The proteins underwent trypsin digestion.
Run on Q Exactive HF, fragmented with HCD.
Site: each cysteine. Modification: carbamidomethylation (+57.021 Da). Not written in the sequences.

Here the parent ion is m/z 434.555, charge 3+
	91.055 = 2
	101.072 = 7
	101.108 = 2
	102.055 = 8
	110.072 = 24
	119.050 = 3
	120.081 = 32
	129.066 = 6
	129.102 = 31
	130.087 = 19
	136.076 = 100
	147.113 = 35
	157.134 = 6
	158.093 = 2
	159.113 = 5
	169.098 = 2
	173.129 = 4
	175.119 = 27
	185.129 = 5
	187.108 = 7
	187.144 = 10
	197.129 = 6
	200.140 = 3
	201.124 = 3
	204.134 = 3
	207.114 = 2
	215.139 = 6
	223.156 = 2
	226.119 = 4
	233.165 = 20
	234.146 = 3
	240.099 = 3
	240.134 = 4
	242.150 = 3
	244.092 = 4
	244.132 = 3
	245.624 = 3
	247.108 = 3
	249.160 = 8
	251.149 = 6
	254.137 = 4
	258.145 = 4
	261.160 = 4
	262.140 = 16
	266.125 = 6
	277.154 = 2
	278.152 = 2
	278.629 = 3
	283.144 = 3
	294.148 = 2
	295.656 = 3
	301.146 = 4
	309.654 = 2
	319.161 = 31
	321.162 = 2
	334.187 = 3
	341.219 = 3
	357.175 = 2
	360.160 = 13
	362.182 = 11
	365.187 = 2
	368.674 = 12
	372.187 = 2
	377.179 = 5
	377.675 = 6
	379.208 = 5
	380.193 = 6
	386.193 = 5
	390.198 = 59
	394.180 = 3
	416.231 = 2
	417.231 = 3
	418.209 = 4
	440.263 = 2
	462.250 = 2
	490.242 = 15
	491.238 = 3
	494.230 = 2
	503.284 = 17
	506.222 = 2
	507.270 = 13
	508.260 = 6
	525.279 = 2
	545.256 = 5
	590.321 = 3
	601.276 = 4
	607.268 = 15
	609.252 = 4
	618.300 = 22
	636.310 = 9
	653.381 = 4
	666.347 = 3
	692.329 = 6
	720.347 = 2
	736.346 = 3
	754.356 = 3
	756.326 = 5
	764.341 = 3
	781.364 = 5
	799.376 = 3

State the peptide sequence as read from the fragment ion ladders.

From precursor m/z 434.555 and charge 3+, the neutral mass comes to 1300.643 Da.

y series (read from the C-terminus; start 19.018, water plus a proton):
y1 147.113: +128.095 = K
y2 262.140: +115.027 = D
y3 319.161: +57.021 = G
y4 390.198: +71.037 = A
y5 503.284: +113.086 = L/I
y6 666.347: +163.063 = Y
Step from the last y ion to MH+: 635.30 = a gap of unknown composition

The b-ion series, read from the N-terminus, with a start of 1.007 (one proton):
b? 380.193: +379.186 = a gap of unknown composition
b? 636.310: +256.117 = perhaps Q + Q
b? 799.376: +163.066 = Y

Putting the steps together: [379.186][256.117]YLAGDK. This is not a full sequence. L = Leu or Ile.

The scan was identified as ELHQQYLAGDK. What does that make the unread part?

379.186 Da is ELH, whose residues add up to 379.186.
256.117 Da is QQ, whose residues add up to 256.117.
Calculated mass 1300.641 Da; observed 1300.643 Da.

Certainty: high
Fragment assignments: 101.072 = Imm-Q; 101.108 = Imm-K; 102.055 = a1; 110.072 = Imm-H; 129.066 = AG internal; 129.102 = y1-H2O; 130.087 = y1-NH3; 136.076 = Imm-Y; 147.113 = y1; 157.134 = LA-CO internal; 185.129 = LA internal; 215.139 = a2; 223.156 = LH-CO internal; 242.150 = LAG internal; 244.092 = AGD internal; 244.132 = y2-H2O; 245.624 = b4-H2O++; 249.160 = YL-CO internal; 251.149 = LH internal; 262.140 = y2; 266.125 = HQ internal; 277.154 = YL internal; 309.654 = b5-H2O++; 319.161 = y3; 357.175 = LAGD internal; 362.182 = b3-H2O; 372.187 = y4-H2O; 379.208 = LHQ internal; 380.193 = b3; 390.198 = y4; 394.180 = HQQ internal; 490.242 = b4-H2O; 503.284 = y5; 507.270 = LHQQ internal; 618.300 = b5-H2O; 636.310 = b5; 666.347 = y6; 781.364 = b6-H2O; 799.376 = b6